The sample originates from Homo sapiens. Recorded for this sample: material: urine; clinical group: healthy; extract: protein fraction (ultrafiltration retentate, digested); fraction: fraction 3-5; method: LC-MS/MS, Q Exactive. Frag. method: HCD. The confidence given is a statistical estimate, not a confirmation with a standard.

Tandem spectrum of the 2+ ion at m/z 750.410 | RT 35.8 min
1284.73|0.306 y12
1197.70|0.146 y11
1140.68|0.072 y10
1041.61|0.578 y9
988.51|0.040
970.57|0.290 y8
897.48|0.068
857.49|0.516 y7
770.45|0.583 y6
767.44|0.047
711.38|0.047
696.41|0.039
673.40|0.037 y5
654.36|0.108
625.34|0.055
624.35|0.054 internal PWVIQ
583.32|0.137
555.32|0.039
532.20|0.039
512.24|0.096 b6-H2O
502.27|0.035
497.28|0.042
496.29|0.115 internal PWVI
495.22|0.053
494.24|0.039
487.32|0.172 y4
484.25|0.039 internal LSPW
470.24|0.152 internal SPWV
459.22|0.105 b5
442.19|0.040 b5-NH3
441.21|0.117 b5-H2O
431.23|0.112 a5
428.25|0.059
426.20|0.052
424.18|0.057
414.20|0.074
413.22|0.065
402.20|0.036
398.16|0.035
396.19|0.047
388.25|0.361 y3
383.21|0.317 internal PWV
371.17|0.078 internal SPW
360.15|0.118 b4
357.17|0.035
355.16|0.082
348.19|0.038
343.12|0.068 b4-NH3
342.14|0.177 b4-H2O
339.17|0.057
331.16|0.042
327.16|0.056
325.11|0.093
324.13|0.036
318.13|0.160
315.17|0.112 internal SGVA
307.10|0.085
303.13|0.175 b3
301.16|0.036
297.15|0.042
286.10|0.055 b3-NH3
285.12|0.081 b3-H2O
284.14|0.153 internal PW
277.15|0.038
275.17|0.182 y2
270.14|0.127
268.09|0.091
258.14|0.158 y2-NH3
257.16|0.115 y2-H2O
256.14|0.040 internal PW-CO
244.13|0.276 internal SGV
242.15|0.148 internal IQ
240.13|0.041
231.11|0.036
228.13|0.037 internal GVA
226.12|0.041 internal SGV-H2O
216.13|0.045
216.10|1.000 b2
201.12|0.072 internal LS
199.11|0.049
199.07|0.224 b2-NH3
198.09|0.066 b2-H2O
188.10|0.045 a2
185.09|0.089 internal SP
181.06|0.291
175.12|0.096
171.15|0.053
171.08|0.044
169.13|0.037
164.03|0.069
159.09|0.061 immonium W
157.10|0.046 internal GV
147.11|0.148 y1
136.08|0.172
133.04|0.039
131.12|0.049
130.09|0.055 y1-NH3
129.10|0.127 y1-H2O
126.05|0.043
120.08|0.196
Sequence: SQSGVALSPWVIQK
Certainty: good
Mods: none | Calculated monoisotopic mass: 1498.8144 Da | Share of listed intensity explained: 70% | Bond coverage: 12 of 13 | Protein match: Bile salt-activated lipase (CEL, P19835) | Precursor neutral mass: 1498.805 Da | Order not shown by the fragments: S1-Q2